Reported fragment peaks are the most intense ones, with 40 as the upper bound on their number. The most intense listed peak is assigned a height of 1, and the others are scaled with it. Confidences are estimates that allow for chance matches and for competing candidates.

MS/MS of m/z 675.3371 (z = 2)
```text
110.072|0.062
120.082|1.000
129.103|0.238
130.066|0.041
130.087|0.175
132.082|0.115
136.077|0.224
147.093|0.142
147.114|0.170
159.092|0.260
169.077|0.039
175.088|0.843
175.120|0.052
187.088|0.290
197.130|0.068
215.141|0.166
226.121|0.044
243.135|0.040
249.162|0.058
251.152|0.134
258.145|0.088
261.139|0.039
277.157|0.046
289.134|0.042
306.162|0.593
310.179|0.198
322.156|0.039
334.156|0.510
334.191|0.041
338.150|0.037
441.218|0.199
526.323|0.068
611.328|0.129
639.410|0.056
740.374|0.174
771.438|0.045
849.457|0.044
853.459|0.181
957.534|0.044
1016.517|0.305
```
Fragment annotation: 147.114 y1, 310.179 y2, 441.218 y3, 611.328 y5, 306.162 y5(2+), 740.374 y6, 853.459 y7, 1016.517 y8, 334.156 b2, 129.103 y1-18, 130.087 y1-17, 215.141 internal IE-28, 243.135 internal IE, 249.162 internal YI-28, 277.157 internal YI, 120.082 imm(F), 136.077 imm(Y), 159.092 imm(W)
Rank 1: FWYIEGIMYK
Assignment confidence: firm
Modified residues: none
Elemental formula: C68H92N12O15S
Theoretical neutral mass: 1348.6526 Da
Error: +5.2 ppm
Matched intensity: 66%
Cleavages seen: 7 of 9
Source protein: Acyl-CoA:lysophosphatidylglycerol acyltransferase 1 (LPGAT1, Q92604)
Position in protein: 54-63
Protein's organism: Homo sapiens
Observed mass: 1348.660 Da

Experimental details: Sample organism: Homo sapiens. Protein cleavage by trypsin. Note that fragmentation was by HCD.